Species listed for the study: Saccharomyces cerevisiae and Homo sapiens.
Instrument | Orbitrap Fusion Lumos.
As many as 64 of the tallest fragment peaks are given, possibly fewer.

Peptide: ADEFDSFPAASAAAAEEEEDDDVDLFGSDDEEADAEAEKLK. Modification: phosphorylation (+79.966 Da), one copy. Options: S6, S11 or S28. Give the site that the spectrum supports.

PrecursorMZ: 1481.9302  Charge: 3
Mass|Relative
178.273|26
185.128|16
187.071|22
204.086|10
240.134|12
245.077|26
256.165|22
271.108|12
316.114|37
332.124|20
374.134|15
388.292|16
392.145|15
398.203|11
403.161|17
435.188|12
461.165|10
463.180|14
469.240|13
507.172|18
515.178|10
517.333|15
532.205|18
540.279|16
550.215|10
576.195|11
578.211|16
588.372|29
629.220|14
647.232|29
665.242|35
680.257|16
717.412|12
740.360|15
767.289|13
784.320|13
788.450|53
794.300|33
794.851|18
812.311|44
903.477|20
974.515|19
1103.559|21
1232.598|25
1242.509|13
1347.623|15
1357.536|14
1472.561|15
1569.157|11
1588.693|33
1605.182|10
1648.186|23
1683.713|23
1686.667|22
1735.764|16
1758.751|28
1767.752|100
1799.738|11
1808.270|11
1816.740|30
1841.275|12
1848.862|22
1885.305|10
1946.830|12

Compatible with y15+ at 1686.667 and y17+ at 1946.830: S28. Not compatible: S11. The ion evidence from b6+ at 665.242, b7+ at 812.311 and y34++ at 1816.740 matches a modified S28 and not a modification on S6. With the modification at S28, the peptide reads ADEFDSFPAASAAAAEEEEDDDVDLFGS[+79.9663]DDEEADAEAEKLK.

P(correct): 99%
Fragment assignments: [(187.071, "b2+"), (240.134, "internal PAA"), (245.077, "internal DE"), (316.114, "b3+"), (374.134, "internal DEF-H2O"), (388.292, "y3+"), (392.145, "internal DEF"), (398.203, "internal PAASA"), (435.188, "a4+"), (463.180, "b4+"), (469.240, "internal PAASAA"), (507.172, "internal DEFD"), (517.333, "y4+"), (550.215, "a5+"), (578.211, "b5+"), (588.372, "y5+"), (647.232, "b6-H2O+"), (665.242, "b6+"), (717.412, "y6+"), (784.320, "a7+"), (788.450, "y7+"), (794.300, "b7-H2O+"), (794.851, "y15-H3PO4++"), (812.311, "b7+"), (903.477, "y8+"), (974.515, "y9+"), (1103.559, "y10+"), (1232.598, "y11+"), (1347.623, "y12+"), (1569.157, "y29-H3PO4++"), (1588.693, "y15-H3PO4+"), (1648.186, "y31-H3PO4++"), (1683.713, "y32-H3PO4++"), (1686.667, "y15+"), (1735.764, "y16-H3PO4+"), (1767.752, "y34-H3PO4++"), (1816.740, "y34++"), (1841.275, "y35-H3PO4++"), (1848.862, "y17-H3PO4+"), (1946.830, "y17+")]